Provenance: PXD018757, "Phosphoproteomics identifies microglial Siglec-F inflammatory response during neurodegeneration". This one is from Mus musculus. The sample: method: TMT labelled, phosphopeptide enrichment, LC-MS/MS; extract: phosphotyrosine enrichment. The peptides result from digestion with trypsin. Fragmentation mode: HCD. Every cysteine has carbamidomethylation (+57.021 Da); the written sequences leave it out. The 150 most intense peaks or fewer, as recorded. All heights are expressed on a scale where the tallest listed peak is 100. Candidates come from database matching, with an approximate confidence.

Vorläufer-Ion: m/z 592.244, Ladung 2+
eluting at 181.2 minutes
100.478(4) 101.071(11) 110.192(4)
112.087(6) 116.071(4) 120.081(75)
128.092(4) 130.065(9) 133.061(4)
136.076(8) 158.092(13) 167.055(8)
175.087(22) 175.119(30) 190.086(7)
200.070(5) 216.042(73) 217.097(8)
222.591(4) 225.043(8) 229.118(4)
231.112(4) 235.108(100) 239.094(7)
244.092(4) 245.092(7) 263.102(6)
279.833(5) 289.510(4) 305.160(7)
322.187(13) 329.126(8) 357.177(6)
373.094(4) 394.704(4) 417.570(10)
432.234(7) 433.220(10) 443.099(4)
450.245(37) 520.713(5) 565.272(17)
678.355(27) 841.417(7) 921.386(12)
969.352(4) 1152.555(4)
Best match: DFY[+79.9663]LDQFR
Chance of being right: 99%
Formula: C52H71N12O18P
Theoretical neutral mass: 1182.4747 Da
Bonds covered: 6 of 7
Measured neutral mass: 1182.473 Da
Annotation:
- 175.119: y(1)+
- 322.187: y(2)+
- 450.245: y(3)+
- 565.272: y(4)+
- 678.355: y(5)+
- 921.386: y(6)+
- 263.102: b(2)+
- 158.092: y(1)-NH3+
- 305.160: y(2)-NH3+
- 432.234: y(3)-H2O+
- 433.220: y(3)-NH3+
- 245.092: b(2)-H2O+
- 235.108: a(2)+
- 229.118: internal LD
- 244.092: internal DQ
- 357.177: internal LDQ
- 101.071: Q immonium
- 112.087: R-NH3 immonium
- 120.081: F immonium
- 136.076: Y immonium
- 216.042: Y(ph) immonium